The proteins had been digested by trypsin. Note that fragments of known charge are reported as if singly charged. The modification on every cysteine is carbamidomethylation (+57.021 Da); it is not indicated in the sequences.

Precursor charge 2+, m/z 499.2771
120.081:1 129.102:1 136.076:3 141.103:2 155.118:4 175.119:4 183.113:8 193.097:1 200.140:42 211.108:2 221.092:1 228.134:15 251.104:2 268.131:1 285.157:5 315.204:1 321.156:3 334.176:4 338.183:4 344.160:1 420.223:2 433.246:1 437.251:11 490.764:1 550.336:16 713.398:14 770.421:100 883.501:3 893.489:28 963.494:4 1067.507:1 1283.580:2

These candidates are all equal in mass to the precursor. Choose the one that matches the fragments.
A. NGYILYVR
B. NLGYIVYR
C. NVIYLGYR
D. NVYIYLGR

Answer: B, NLGYIVYR.

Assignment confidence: high
Fragment assignments: y1 at 175.12, y2 at 338.18, y3 at 437.25, y4 at 550.34, y5 at 713.40, y6 at 770.42, y7 at 883.50, b2 at 228.13, b3 at 285.16, y2-NH3 at 321.16, y3-NH3 at 420.22, b2-NH3 at 211.11, b3-NH3 at 268.13, a2 at 200.14, parent-NH3++ at 490.76, internal GY-CO at 193.10, internal GY at 221.09, internal LGY at 334.18, internal GYIV at 433.25, immonium Y at 136.08